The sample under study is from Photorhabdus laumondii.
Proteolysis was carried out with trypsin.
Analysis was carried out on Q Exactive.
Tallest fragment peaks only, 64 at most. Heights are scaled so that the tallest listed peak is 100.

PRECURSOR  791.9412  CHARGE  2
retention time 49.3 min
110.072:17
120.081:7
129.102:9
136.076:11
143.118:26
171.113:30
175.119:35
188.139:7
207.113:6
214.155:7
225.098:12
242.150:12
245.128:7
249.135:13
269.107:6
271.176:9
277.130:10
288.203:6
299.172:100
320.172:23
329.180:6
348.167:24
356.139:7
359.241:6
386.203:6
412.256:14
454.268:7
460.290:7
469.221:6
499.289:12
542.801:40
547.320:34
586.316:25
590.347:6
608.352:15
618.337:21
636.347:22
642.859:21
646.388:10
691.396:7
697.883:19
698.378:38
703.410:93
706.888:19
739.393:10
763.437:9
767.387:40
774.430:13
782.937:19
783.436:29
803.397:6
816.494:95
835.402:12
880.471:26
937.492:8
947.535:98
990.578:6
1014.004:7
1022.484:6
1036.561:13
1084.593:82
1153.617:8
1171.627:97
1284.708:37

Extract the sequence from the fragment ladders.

The uncharged mass of the precursor at m/z 791.9412 (2+) is 1581.868 Da.

y series read C-terminus first; origin at water plus a proton (19.018):
y1 175.119: +156.101 = R
y2 288.203: +113.084 = L/I
y3 359.241: +71.038 = A
y4 460.290: +101.049 = T
y5 547.320: +87.030 = S
y6 646.388: +99.068 = V
y7 703.410: +57.022 = G
y8 816.494: +113.084 = L/I
y9 947.535: +131.041 = M
y10 1084.593: +137.058 = H
y11 1171.627: +87.034 = S
y12 1284.708: +113.081 = L/I
Going from the last y ion to the whole peptide (MH+): 298.17 = a gap (residues unknown)

Start at 1.007 (a proton) and follow the b series from the N-terminus:
b2 171.113: +170.106 = a mass that would fit A + V, or G + L/I
b3 299.172: +128.059 = Q
b4 412.256: +113.084 = L/I
b5 499.289: +87.033 = S
b6 636.347: +137.058 = H
b7 767.387: +131.040 = M
b8 880.471: +113.084 = L/I
b9 937.492: +57.021 = G
b10 1036.561: +99.069 = V

These steps get as far as [gap 170.106]QLSHMLGVSTALR, leaving the gaps open. Each L may be isoleucine.

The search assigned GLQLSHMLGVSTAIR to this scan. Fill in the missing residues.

GL weighs 170.106, for the gap of 170.106.
The peptide's calculated mass is 1581.866 Da.

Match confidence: confident, 99%
Peak labels:
299.172  b3
947.535  y9
1171.627  y11
816.494  y8
703.410  y7
1084.593  y10
542.801  y10++
767.387  b7
698.378  y13-NH3++
1284.708  y12
175.119  y1
547.320  y5
171.113  b2
783.436  precursor-H2O++ isotope
880.471  b8
143.118  a2
586.316  y11++
636.347  b6
618.337  b6-H2O
642.859  y12++
697.883  y13-H2O++
782.937  precursor-H2O++
706.888  y13++
110.072  H immonium
608.352  a6
412.256  b4
1036.561  b10
499.289  b5
225.098  int(SH)
242.150  int(LQ)
646.388  y6
739.393  a7
271.176  a3
763.437  y14++
1153.617  y11-H2O
937.492  b9
460.290  y4
214.155  int(LQ-CO)
356.139  int(SHM)
245.128  int(ML)
469.221  int(LSHM)
288.203  y2
269.107  int(HM)
359.241  y3
329.180  int(QLS)